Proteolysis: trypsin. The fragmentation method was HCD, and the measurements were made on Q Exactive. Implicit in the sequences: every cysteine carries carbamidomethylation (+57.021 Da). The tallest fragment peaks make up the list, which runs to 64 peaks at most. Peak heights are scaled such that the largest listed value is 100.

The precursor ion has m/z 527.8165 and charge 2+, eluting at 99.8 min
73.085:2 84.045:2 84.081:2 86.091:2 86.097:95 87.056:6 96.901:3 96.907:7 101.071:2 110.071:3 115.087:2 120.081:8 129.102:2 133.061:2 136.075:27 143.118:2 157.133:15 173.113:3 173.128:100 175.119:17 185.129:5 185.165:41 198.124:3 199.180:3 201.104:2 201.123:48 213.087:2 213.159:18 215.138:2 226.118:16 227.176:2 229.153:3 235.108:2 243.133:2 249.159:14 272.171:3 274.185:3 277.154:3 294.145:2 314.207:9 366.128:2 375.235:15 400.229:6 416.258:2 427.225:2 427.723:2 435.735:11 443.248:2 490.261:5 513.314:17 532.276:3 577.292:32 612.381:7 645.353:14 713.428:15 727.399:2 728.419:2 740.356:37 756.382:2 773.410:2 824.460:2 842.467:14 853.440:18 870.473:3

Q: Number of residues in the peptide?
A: Peptide length = 9 residues.

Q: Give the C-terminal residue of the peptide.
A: Proline, symbol P.

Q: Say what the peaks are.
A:
272.171	y2
400.229	y3
513.314	y4
612.381	y5
713.428	y6
842.467	y7
213.159	b2
443.248	b4
824.460	y7-H2O
185.165	a2
314.207	a3
84.045	E-H2O immonium
86.097	L/I immonium
101.071	Q immonium

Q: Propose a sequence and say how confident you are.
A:
1) VLETVIQRP (99%)